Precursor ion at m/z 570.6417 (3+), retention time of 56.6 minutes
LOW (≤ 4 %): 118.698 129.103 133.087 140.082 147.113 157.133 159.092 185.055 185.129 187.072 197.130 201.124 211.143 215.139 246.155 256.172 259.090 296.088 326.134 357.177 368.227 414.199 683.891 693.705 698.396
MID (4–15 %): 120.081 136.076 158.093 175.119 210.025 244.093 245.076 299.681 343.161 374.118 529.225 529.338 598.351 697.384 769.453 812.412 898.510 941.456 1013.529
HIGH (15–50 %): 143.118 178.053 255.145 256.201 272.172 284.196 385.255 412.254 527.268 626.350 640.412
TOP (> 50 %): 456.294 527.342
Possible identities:
#1 (cam)-ILQDVADEEIAALPR - more likely than not, 75%
#2 something unlisted - less likely, 25%
Neutral mass: 1708.903 Da
Matched peaks: 175.119 (y1 +R); 272.172 (y2 +P); 385.255 (y3 +L); 456.294 (y4 +A); 640.412 (y6 +IA); 769.453 (y7 +E); 1013.529 (y9 +DE); 284.196 (b2 +(cam)-IL); 412.254 (b3 +Q); 626.350 (b5 +DV); 697.384 (b6 +A); 812.412 (b7 +D); 941.456 (b8 +E); 158.093 (y1-NH3); 255.145 (y2-NH3); 368.227 (y3-NH3); 143.118 (a1); 256.201 (a2); 598.351 (a5); 157.133 (int(IA-CO)); 185.129 (int(IA)); 187.072 (int(AD)); 211.143 (int(LP)); 244.093 (int(QD)); 245.076 (int(DE)); 259.090 (int(EE)); 343.161 (int(QDV)); 357.177 (int(LQD)); 374.118 (int(DEE)); 414.199 (int(QDVA))

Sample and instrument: Source organism: Homo sapiens. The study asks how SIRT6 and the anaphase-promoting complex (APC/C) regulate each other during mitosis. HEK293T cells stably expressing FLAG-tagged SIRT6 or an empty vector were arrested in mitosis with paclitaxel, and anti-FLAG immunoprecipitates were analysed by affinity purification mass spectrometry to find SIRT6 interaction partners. Recorded for this sample: strain: HEK293T; material: cells; treatment: paclitaxel (mitotic arrest); time: mitosis; medium: DMEM with 10% fetal bovine serum; extract: anti-FLAG immunoprecipitation, in-gel digest. The proteins were cleaved with trypsin. Mass spectrometer: Q Exactive HF. Fragmentation method: HCD.